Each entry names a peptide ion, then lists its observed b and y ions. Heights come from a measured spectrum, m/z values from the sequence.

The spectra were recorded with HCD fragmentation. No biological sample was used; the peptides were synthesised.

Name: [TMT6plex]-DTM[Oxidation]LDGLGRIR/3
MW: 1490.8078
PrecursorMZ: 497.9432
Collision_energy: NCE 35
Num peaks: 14
175.119 150 y1
288.203 20 y2
307.708 10 y5^2+
336.219 999 y6^2+
345.197 60 b1
393.733 20 y7^2+
446.245 80 b2
450.275 20 y8^2+
501.326 30 y4
574.316 10 y10^2+
593.280 60 b3
602.813 10 b9^2+
671.431 30 y6
821.391 30 b5

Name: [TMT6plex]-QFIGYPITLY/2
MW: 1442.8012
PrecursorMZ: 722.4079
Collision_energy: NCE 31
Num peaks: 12
182.081 30 y1
295.165 40 y2
358.229 20 b1
396.213 20 y3
505.297 50 b2
606.350 40 y5
618.381 100 b3
675.403 280 b4
838.466 999 b5
935.519 30 b6
1048.603 140 b7
1149.651 80 b8

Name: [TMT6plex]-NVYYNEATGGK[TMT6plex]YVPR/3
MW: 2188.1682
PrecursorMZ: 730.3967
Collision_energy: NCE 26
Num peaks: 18
175.119 280 y1
272.172 440 y2
344.213 250 b1
371.240 90 y3
443.282 400 b2
503.306 140 y7^2+
589.348 999 y9^2+
606.345 400 b3
710.891 180 y11^2+
769.408 260 b4
792.423 250 y12^2+
873.954 480 y13^2+
883.451 180 b5
909.975 280 b12^2+
923.488 240 y14^2+
959.509 739 b13^2+
1008.036 300 b14^2+
1012.494 270 b6

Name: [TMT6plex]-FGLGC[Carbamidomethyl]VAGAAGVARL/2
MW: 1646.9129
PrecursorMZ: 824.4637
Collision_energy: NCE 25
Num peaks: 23
288.203 50 y2
359.240 50 y3
377.239 450 b1
434.260 190 b2
515.330 60 y5
547.344 420 b3
586.367 70 y6
604.366 120 b4
714.426 170 y8
758.916 999 b14^2+
764.396 150 b5
785.463 250 y9
863.465 150 b6
884.531 120 y10
934.502 140 b7
991.523 90 b8
1044.562 90 y11
1062.560 120 b9
1101.583 330 y12
1133.598 110 b10
1190.619 90 b11
1271.689 320 y14
1289.687 70 b12